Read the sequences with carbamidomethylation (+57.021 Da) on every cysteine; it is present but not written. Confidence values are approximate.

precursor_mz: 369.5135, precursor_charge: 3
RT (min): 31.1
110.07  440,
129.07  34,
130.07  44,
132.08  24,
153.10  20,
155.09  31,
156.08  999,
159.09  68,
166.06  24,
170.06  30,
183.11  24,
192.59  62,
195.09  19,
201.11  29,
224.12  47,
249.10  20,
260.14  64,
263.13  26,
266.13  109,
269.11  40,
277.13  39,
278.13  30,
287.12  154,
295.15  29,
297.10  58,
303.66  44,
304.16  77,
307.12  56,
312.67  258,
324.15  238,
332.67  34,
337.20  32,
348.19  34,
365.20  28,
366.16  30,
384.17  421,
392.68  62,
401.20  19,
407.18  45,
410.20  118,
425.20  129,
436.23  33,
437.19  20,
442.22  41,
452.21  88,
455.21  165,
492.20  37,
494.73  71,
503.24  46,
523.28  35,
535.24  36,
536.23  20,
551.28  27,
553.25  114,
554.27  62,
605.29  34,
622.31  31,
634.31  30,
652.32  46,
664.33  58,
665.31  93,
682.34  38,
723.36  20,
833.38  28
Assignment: TWHQVAPMH
Estimated confidence: very strong
Elemental formula: C50H71N15O12S
Monoisotopic mass: 1105.5127 Da
Precursor mass error: +5.4 ppm
Backbone bonds with an ion: 8 of 8
Species: Homo sapiens
Order not shown by the fragments: none
Ions assigned:
156.08	y1+
110.07	imm H
384.17	y3+
324.15	int WH
455.21	y4+
287.12	y2+
425.20	b3+
410.20	y7++
553.25	b4+
266.13	int HQ
665.31	y6-NH3+
452.21	int WHQ
494.73	y8-NH3++
159.09	imm W
260.14	a2+
554.27	y5+
192.59	y3++
652.32	b5+
503.24	y8++
407.18	b3-H2O+
269.11	y2-H2O+
277.13	b4++
682.34	y6+
535.24	b4-H2O+
436.23	int HQVA
366.16	y3-H2O+
634.31	b5-H2O+
365.20	int HQV
551.28	int WHQV
723.36	b6+
536.23	b4-NH3+

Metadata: The sample material stems from Homo sapiens. Which fragmentation method? HCD.